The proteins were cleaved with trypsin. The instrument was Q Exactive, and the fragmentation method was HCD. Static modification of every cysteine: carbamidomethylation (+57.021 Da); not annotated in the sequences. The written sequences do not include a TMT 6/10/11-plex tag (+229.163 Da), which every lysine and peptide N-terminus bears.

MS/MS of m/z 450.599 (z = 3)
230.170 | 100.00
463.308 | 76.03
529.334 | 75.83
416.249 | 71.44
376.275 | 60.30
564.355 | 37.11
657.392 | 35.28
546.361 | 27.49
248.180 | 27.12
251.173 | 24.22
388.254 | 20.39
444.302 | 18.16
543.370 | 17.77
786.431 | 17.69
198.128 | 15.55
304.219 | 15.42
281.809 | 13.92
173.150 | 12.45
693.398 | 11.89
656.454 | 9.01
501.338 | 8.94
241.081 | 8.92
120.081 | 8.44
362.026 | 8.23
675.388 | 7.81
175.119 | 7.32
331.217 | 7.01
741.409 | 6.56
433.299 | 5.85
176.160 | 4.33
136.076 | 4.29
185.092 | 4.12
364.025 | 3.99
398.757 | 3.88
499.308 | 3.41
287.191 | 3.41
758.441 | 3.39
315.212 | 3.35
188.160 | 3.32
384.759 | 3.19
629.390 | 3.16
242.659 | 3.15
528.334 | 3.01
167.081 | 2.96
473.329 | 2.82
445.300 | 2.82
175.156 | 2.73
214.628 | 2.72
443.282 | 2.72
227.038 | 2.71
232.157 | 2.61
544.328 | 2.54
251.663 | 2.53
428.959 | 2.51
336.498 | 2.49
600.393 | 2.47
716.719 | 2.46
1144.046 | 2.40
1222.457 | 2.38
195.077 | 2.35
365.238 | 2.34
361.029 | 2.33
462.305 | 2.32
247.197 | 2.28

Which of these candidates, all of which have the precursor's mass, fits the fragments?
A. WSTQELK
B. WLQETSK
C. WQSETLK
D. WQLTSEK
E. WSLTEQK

The answer is B.

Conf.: very strong
Interpreted peaks:
y1: 376.28
y2: 463.31
y2²⁺: 232.16
y3: 564.36
y4: 693.40
b1: 416.25
b2: 529.33
b3: 657.39
b4: 786.43
y2-H2O: 445.30
y4-H2O: 675.39
a1: 388.25
a2: 501.34
a4: 758.44
whole tag: 230.17